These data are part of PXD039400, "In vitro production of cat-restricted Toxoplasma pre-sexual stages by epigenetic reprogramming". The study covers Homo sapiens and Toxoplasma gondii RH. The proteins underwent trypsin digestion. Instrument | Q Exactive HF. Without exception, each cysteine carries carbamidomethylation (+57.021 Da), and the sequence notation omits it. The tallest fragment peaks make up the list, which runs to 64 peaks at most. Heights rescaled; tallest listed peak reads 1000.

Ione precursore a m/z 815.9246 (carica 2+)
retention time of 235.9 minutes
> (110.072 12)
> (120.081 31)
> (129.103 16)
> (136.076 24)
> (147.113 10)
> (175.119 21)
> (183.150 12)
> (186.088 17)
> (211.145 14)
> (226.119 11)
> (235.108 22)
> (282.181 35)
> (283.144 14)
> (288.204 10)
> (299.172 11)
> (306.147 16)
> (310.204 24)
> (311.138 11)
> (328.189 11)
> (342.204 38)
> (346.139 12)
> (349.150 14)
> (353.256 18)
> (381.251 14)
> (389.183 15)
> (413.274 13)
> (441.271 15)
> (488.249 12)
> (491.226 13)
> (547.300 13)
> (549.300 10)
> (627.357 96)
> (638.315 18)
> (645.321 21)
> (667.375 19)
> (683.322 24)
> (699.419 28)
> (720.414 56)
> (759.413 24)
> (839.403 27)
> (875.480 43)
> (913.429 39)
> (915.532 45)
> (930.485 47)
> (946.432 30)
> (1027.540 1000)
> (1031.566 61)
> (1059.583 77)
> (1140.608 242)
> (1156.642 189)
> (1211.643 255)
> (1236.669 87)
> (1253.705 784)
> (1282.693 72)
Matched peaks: y(1) = 175.119 | y(7) = 930.485 | y(8) = 1027.540 | y(11) = 1282.693 | b(2) = 186.088 | b(3) = 349.150 | b(5) = 491.226 | int LP-28 = 183.150 | int LP = 211.145 | int PQ = 226.119 | int YA = 235.108 | int ALP = 282.181 | int YF-28 = 283.144 | int YAA = 306.147 | int YF = 311.138 | int PQY = 389.183 | int PQYFF = 683.322 | F immonium = 120.081 | Y immonium = 136.076
Sequence: GQYAALPQYFFLGR (firm, 99%)
Modified residues: none
Molecular formula: C79H111N19O19
Calculated mass: 1629.8304 Da
Share of listed intensity explained: 37%
Bond coverage: 6 of 13
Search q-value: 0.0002
Precursor neutral mass: 1629.835 Da